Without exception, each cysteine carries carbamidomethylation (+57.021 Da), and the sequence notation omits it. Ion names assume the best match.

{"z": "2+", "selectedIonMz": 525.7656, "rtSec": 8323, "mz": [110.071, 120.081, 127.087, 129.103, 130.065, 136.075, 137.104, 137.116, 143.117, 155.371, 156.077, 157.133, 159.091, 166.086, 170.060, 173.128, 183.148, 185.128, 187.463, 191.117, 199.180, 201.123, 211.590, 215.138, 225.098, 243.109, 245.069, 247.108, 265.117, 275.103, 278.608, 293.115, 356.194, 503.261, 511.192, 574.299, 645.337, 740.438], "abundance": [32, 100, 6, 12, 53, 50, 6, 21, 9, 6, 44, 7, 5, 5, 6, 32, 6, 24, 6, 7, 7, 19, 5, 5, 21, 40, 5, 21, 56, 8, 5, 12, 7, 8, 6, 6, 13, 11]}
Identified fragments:
156.077,y(1)+
243.109,y(2)+
356.194,y(3)+
503.261,y(4)+
574.299,y(5)+
645.337,y(6)+
293.115,b(2)+
225.098,y(2)-H2O+
275.103,b(2)-H2O+
265.117,a(2)+
157.133,int(IA-CO)
173.128,int(LS-CO)
185.128,int(IA)
201.123,int(LS)
110.071,imm(H)
120.081,imm(F)
136.075,imm(Y)
Candidates, best first:
1. EYIAAFLSH, 99%
Modifications: none
Mass error: -1.5 ppm
Explained intensity: 69%
Organism: Homo sapiens
Precursor neutral mass: 1049.517 Da
Order not shown by the fragments: E1-Y2

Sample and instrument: The biological material was derived from Homo sapiens. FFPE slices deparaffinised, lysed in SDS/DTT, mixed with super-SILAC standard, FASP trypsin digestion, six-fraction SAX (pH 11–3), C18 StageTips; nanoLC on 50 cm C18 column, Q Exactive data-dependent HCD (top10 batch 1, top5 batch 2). Sample details: material: formalin-fixed paraffin-embedded tumor tissue; clinical group: diffuse large B-cell lymphoma; mixed: patient tumor and super-SILAC cell line standard; extract: tryptic peptides, strong anion exchange fractionation. Ions fragmented via HCD.